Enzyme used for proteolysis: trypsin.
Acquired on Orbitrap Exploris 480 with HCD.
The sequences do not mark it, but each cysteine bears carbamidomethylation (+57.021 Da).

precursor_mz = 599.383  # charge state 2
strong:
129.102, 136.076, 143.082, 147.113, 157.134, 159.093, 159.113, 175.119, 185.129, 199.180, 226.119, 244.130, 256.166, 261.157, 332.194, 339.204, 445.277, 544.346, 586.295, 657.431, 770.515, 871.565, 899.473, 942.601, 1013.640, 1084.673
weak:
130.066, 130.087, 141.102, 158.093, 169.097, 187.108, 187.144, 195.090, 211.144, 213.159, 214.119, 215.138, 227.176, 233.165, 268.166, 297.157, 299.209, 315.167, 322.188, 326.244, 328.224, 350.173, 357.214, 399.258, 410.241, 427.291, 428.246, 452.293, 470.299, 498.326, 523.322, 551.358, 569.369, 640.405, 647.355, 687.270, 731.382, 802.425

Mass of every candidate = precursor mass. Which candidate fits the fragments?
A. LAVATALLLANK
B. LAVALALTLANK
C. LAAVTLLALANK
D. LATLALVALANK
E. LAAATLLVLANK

Answer: E

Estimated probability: 0.99
Ion assignments: 129.102 y1-H2O | 130.087 y1-NH3 | 143.082 int AA | 147.113 y1 | 157.134 a2 | 185.129 b2 | 187.144 int TL-CO | 199.180 int LL-CO | 213.159 int LV | 214.119 int AAA | 215.138 int TL | 227.176 int LL | 244.130 y2-NH3 | 256.166 b3 | 261.157 y2 | 315.167 y3-NH3 | 326.244 int LLV | 328.224 int TLL | 332.194 y3 | 357.214 int AATL | 399.258 int ATLL | 410.241 b5-H2O | 427.291 int TLLV | 445.277 y4 | 523.322 b6-H2O | 544.346 y5 | 640.405 y6-NH3 | 657.431 y6 | 770.515 y7 | 871.565 y8 | 942.601 y9 | 1013.640 y10 | 1084.673 y11
Probable co-eluting peptide: GHVYDDVLPALEQWR (3+), giving 175.119 y1 | 195.090 b2 | 687.270 b6 | 731.382 y5 | 802.425 y6 | 899.473 y7